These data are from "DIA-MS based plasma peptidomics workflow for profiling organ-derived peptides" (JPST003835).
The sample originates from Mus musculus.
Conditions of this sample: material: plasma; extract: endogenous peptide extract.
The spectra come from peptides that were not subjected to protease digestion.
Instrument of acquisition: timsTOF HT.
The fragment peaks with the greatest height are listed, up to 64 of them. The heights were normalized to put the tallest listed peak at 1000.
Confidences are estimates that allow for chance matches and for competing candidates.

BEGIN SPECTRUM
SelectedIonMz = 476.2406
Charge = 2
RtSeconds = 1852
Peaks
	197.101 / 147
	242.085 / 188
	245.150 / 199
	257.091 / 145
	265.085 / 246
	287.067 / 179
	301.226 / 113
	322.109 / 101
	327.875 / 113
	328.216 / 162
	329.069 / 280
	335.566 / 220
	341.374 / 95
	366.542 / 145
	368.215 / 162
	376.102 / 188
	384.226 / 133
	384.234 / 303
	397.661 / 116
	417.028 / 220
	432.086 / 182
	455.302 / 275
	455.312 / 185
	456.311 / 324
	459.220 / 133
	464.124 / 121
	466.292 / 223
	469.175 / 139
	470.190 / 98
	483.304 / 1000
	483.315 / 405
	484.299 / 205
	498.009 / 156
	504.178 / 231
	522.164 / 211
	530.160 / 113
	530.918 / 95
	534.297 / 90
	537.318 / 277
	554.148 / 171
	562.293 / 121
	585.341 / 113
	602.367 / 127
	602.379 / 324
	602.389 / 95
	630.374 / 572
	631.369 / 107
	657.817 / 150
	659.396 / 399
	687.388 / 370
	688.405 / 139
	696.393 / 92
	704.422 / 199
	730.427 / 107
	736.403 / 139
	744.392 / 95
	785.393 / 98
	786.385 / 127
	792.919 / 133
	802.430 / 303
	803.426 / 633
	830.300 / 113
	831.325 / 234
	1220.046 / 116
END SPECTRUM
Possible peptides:
#1 RGIGVFGDM, confident
PTMs: none | Molecular formula: C41H66N12O12S | Share of listed intensity explained: 32% | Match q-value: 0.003 | Precursor neutral mass: 950.467 Da | Residues whose order the peaks leave open: R1-G4
Peak annotations:
b2-NH3: 197.101
y2: 265.085
y3: 322.109
b4: 384.234
a5: 455.312
y4: 469.175
b5: 483.304
a6: 602.379
b6: 630.374
a7: 659.396
b7: 687.388
b8-NH3: 785.393
b8: 802.430